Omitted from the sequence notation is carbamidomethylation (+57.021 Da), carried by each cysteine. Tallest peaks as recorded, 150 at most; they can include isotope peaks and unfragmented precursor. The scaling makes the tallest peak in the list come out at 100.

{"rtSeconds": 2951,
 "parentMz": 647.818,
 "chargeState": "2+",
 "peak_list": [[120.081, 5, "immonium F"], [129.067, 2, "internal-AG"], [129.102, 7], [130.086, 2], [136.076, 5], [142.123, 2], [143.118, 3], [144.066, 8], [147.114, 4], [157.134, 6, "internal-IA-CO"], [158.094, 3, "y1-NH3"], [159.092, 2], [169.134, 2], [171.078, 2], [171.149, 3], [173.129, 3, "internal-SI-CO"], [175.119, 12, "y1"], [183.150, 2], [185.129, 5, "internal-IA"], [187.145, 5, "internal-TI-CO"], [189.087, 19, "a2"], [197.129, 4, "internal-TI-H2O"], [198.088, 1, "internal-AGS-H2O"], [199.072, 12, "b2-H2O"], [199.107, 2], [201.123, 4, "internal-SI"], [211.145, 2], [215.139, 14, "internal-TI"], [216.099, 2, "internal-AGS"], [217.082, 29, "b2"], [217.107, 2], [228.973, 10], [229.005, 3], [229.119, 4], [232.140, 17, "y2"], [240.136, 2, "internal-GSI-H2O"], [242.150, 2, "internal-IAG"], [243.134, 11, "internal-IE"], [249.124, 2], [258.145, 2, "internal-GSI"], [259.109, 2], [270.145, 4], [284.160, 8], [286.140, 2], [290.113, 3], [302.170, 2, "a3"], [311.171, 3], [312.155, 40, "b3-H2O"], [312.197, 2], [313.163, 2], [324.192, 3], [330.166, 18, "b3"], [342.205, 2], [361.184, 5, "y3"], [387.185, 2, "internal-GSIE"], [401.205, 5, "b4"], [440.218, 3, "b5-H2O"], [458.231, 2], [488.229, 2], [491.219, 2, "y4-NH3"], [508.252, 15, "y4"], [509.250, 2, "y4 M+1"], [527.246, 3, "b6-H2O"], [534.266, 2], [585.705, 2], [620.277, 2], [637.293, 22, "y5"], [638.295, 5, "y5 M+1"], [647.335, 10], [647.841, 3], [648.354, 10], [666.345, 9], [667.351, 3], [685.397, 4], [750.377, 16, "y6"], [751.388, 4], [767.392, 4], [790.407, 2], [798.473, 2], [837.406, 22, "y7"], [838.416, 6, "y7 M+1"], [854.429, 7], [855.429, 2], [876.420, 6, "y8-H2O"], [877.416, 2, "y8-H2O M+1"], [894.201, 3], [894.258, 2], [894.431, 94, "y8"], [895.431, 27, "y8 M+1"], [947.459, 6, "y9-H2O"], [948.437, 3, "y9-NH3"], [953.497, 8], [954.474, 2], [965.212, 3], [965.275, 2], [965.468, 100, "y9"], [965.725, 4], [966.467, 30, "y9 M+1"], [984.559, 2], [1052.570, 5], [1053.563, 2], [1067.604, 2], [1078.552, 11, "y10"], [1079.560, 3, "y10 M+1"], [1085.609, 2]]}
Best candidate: DTIAGSIEFEGR (high, 99%)
PTMs: none
Formula: C55H87N15O21
Monoisotopic mass: 1293.6201 Da
Matched intensity: 75%
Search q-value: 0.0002
Precursor neutral mass: 1293.621 Da
Stretches of unproven order: D1-T2

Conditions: Sample details: organism: Metallosphaera javensis; material: whole cells; treatment: none (host monoculture). Digestion: trypsin. The instrument in this experiment was Orbitrap Exploris 480; ions were fragmented by HCD.